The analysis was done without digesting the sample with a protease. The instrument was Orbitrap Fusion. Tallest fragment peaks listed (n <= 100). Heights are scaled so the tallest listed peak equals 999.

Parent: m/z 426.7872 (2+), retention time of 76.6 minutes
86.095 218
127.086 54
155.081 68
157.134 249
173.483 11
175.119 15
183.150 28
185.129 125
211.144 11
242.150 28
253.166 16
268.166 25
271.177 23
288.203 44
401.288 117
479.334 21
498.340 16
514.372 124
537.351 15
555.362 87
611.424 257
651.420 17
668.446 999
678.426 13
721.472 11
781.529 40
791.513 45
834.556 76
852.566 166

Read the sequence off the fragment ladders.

Charge 2+ and m/z 426.7872 put the neutral mass of the precursor at 851.560 Da.

The y ions, taken from the C-terminus, build up from water plus a proton (19.018):
y2 288.203: +269.185 = perhaps L/I + R (order unknown)
y3 401.288: +113.085 = L/I
y4 514.372: +113.084 = L/I
y5 611.424: +97.052 = P
y6 668.446: +57.022 = G
y7 781.529: +113.083 = L/I
Subtracting the last y ion from MH+: 71.04 = A

b ladder from the N-terminus, baseline proton = 1.007:
b2 185.129: +184.122 = perhaps A + L/I (order unknown)
b3 242.150: +57.021 = G
b ion 721.472: +479.322 = a gap that this step does not resolve
Gap from the last b ion to MH+ - H2O: 113.08 = L/I

The complement of y 288.203 lies 156.10 from b 721.472: R

For the matched peptide, ALGPILRL, the calculated mass is 851.559 Da. Note that the steps do not separate L from I.

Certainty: 85%
Close rivals: LALGPILR (confidence 10%)
Annotation (first sequence): 86.095: immonium L/I, 127.086: int GP-CO, 155.081: int GP, 157.134: a2+, 183.150: int PI-CO, 185.129: b2+, 211.144: int PI, 242.150: b3+, 268.166: int LGP, 271.177: y2-NH3+, 288.203: y2+, 401.288: y3+, 514.372: y4+, 611.424: y5+, 651.420: y6-NH3+, 668.446: y6+, 721.472: b7+, 781.529: y7+, 852.566: parent+